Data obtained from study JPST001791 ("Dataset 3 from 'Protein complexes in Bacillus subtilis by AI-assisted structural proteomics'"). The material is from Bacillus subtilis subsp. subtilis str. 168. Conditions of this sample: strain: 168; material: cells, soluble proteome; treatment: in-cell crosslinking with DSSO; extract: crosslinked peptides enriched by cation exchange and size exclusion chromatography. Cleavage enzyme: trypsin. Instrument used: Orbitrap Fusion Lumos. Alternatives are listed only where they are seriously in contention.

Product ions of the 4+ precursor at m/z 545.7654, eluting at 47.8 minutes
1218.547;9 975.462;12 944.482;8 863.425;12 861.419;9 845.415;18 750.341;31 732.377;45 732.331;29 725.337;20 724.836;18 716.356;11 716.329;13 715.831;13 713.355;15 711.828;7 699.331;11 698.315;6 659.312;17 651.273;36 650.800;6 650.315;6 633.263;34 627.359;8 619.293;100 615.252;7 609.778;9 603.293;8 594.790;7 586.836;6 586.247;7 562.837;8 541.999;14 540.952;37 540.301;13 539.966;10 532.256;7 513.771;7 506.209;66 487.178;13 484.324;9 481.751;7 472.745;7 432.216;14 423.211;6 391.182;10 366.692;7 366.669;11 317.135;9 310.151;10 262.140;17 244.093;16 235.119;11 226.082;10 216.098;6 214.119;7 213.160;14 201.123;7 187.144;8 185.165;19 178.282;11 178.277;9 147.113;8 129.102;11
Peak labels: 147.11 = y1 +K; 262.14 = y2 +D; 391.18 = y3 +E; 506.21 = y4 +D; 619.29 = y5 +I; 310.15 = y5++; 732.38 = y6 +L; 366.69 = y6++; 861.42 = y7 +E; 975.46 = y8 +N; 1218.55 = y10 +NE; 609.78 = y10++; 659.31 = y11++ +V; 235.12 = b2 +HP; 651.27 = b6; 750.34 = b7 +V; 863.43 = b8 +L; 432.22 = b8++; 481.75 = b9++ +V; 603.29 = b11++ +NE; 724.84 = b13++ +NE; 129.10 = y1-H2O; 650.80 = y11-NH3++; 633.26 = b6-H2O; 317.14 = b6-H2O++; 732.33 = b7-H2O; 366.67 = b7-H2O++; 845.42 = b8-H2O; 423.21 = b8-H2O++; 944.48 = b9-H2O; 472.75 = b9-H2O++; 715.83 = b13-H2O++; 716.33 = b13-NH3++; 185.17 = int(VL-CO); 213.16 = int(VL); 214.12 = int(VN); 216.10 = int(NE-CO); 226.08 = int(NE-H2O); 244.09 = int(NE); 487.18 = int(NENE); 725.34 = b13++ iso1
Proposed peptides:
  HPETGEVLVNENELIDEDK | confident
Modifications: none; Monoisotopic mass: 2179.0281 Da; Error: +2.0 ppm; Protein match: DNA-directed RNA polymerase subunit beta' (rpoC, P37871); Protein positions: 854-872; Precursor neutral mass: 2179.032 Da; Order not fixed by the main ion series: H1-P2, E3-E6, N10-E11